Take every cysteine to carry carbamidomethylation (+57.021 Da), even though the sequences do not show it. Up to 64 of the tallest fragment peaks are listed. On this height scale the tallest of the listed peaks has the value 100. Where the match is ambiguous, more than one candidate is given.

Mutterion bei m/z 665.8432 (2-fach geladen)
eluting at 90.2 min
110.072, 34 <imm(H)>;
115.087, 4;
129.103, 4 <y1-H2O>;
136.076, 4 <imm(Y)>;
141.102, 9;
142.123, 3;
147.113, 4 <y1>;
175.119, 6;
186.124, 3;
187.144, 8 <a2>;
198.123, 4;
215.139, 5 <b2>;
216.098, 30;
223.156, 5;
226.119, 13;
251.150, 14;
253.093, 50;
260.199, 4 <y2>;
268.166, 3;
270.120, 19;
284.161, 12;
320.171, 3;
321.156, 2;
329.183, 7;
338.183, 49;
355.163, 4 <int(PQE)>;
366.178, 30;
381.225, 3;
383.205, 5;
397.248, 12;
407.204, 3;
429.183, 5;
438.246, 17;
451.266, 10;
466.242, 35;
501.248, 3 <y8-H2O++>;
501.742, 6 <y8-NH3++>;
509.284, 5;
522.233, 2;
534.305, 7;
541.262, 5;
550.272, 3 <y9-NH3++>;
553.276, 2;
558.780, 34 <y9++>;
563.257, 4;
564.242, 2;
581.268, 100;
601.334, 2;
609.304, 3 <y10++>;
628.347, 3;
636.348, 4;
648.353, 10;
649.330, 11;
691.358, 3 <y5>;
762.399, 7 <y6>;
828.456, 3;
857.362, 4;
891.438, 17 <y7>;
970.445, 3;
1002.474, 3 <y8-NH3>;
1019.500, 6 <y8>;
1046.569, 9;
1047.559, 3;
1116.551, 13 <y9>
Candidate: LTPQEAYMHLK [99%]
Modifications: none
Monoisotopic mass: 1329.6751 Da
Bonds covered: 8 of 10
From protein: Elongation factor-like GTPase 1 (EFL1, F1NZK8)
Protein positions: 157-167

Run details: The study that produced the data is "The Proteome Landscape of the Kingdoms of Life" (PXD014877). Sample conditions: organism: Gallus gallus; fraction: high-pH fraction 7. The protease here was trypsin. Spectra from Q Exactive, fragmentation method HCD.